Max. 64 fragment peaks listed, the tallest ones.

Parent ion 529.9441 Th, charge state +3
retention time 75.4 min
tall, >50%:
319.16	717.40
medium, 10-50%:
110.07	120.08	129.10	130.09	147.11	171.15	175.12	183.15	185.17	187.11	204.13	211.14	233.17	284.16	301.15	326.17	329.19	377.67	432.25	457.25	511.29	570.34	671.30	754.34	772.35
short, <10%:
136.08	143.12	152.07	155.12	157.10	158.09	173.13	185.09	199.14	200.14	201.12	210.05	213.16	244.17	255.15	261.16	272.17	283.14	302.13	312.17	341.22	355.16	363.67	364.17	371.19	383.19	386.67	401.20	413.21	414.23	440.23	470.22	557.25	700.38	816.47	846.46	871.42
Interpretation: SPK(+58.01)GENTVFLQGPR (fair, 75%)
Marked peaks:
| m/z | ion |
|---|---|
| 717.40 | y6 |
| 120.08 | immonium F |
| 457.25 | y4 |
| 570.34 | y5 |
| 754.34 | b7-H2O |
| 329.19 | y3 |
| 175.12 | y1 |
| 284.16 | PK(+58.01) internal |
| 671.30 | b6 |
| 772.35 | b7 |
| 377.67 | b7-H2O^2 |
| 233.17 | FL-CO internal |
| 312.17 | y3-NH3 |
| 557.25 | b5 |
| 157.10 | a2 |
| 255.15 | y2-NH3 |
| 440.23 | y4-NH3 |
| 371.19 | b3 |
| 185.09 | b2 |
| 201.12 | TV internal |
| 816.47 | y7 |
| 272.17 | y2 |
| 173.13 | TV-CO internal |
| 283.14 | QGP internal |
| 158.09 | y1-NH3 |
| 386.67 | b7^2 |
| 261.16 | FL internal |
| 700.38 | y6-NH3 |
| 470.22 | PK(+58.01)GE internal |
| 871.42 | b8 |

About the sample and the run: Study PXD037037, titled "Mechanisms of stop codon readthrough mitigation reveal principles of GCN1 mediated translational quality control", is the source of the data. The study's record names Caenorhabditis elegans and Homo sapiens. Protein cleavage by trypsin. Data were collected with HCD fragmentation on Q Exactive HF.